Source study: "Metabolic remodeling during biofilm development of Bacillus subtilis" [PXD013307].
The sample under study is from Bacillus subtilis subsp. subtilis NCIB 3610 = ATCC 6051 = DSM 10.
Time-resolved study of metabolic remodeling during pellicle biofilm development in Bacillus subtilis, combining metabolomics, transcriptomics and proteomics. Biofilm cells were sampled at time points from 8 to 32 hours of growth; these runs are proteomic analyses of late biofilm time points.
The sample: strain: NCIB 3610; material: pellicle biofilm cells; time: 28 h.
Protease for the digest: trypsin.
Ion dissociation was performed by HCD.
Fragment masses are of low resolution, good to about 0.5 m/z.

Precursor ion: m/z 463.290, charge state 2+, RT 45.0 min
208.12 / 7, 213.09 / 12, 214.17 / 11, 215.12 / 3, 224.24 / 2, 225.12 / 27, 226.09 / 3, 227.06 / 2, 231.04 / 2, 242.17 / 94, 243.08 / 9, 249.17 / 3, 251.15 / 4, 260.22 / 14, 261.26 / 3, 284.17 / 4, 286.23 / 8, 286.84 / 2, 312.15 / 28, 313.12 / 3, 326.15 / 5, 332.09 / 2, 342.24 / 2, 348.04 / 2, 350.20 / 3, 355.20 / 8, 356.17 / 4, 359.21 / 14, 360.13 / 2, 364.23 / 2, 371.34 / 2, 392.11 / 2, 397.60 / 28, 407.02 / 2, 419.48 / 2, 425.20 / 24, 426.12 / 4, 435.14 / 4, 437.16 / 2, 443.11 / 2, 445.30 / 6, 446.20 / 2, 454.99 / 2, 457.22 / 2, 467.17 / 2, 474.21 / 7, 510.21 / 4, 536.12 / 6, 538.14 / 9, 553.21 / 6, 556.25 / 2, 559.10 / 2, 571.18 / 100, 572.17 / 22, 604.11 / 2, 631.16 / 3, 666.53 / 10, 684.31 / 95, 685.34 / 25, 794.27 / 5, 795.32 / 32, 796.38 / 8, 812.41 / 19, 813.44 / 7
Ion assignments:
y(2)+ 260.22
y(3)+ 359.21
y(4)+ 474.21
y(5)+ 571.18
y(5)++ 286.23
y(6)+ 684.31
y(7)+ 812.41
b(2)+ 242.17
b(3)+ 355.20
y(5)-H2O+ 553.21
y(7)-NH3+ 795.32
b(2)-NH3+ 225.12
b(4)-NH3+ 435.14
b(6)+ or y(6)-H2O+ 666.53
y(3)+ M+1 360.13
y(5)+ M+1 572.17
y(6)+ M+1 685.34
y(7)-NH3+ M+1 796.38
y(7)+ M+1 813.44
Ranking:
  IQIPDVLK (0.99)
Elemental formula: C43H76N10O12 | Theoretical neutral mass: 924.5644 Da | Share of listed intensity explained: 68% | From protein: Riboflavin biosynthesis protein RibD (ribD, P17618) | Residues: 270-277 | Species: Bacillus subtilis